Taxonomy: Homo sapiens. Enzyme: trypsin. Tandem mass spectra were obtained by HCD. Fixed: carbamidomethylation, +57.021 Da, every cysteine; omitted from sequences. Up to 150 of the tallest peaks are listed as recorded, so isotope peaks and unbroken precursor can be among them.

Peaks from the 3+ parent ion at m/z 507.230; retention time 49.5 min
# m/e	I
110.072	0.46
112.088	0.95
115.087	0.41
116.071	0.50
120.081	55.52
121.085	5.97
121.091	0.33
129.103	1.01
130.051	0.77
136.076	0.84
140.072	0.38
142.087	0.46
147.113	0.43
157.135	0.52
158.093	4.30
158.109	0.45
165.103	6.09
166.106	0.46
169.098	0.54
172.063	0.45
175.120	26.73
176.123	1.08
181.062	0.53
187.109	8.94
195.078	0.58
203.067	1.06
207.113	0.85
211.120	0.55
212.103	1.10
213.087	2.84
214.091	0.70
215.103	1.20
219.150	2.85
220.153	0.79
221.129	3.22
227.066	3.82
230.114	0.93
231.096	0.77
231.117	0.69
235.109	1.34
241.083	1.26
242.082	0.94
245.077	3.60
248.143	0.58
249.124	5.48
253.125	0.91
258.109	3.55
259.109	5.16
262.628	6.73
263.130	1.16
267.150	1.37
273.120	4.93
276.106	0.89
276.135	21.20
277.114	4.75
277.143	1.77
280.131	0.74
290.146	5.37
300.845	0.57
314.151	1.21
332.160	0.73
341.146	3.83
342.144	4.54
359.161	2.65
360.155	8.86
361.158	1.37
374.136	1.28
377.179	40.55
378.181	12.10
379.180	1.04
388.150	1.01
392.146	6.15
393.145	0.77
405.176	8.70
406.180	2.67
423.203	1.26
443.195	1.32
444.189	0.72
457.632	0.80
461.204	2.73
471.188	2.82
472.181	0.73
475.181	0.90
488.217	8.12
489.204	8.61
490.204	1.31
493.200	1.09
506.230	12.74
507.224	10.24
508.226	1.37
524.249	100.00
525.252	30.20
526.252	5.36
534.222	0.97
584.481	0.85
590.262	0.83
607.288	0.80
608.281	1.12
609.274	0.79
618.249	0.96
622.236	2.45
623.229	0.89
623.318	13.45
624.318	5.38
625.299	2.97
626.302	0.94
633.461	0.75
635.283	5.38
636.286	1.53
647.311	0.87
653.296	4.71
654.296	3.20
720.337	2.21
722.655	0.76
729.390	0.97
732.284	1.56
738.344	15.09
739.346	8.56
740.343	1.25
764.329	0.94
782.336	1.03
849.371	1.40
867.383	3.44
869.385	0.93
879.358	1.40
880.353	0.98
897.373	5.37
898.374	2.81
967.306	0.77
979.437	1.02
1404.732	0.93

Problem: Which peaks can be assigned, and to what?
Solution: Imm-R-NH3 (112.088) | Imm-F (120.081) | Imm-F+i (121.085) | y1-NH3 (158.093) | y1 (175.120) | y1+i (176.123) | internal-DV-CO (187.109) | internal-SD (203.067) | internal-FS-CO (207.113) | internal-ET-H2O (213.087) | internal-ET-H2O+i (214.091) | internal-DV (215.103) | internal-TF-CO (221.129) | internal-ED-H2O (227.066) | internal-QE-CO (230.114) | internal-ET (231.096) | internal-FS (235.109) | internal-ED (245.077) | a2 (248.143) | internal-TF (249.124) | internal-QE (258.109) | b2-NH3 (259.109) | y4^2 (262.628) | y4^2+i (263.130) | y2-NH3 (273.120) | b2 (276.135) | y2 (290.146) | y3-NH3 (360.155) | y3-NH3+i (361.158) | internal-FED-H2O (374.136) | y3 (377.179) | y3+i (378.181) | y3+2i (379.180) | b3-NH3 (388.150) | internal-FED (392.146) | b3 (405.176) | b3+i (406.180) | b4-H2O (488.217) | b4-NH3 (489.204) | b4-NH3+i (490.204) | internal-QETF (506.230) | y4 (524.249) | y4+i (525.252) | y4+2i (526.252) | y5 (623.318) | y5+i (624.318) | a5 (625.299) | a5+i (626.302) | b5-H2O (635.283) | b5-H2O+i (636.286) | b5 (653.296) | b5+i (654.296) | y6-H2O (720.337) | y6 (738.344) | y6+i (739.346) | y6+2i (740.343) | b6-H2O (764.329) | b6 (782.336) | y7-H2O (849.371) | y7 (867.383) | b7-H2O (879.358) | b7-H2O+i (880.353) | b7 (897.373) | b7+i (898.374)

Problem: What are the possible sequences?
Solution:
1) FQETFEDVFSDR	99%

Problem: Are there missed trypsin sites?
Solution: No, none.

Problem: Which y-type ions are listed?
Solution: y1, y2, y3, y4, y5, y6 and y7.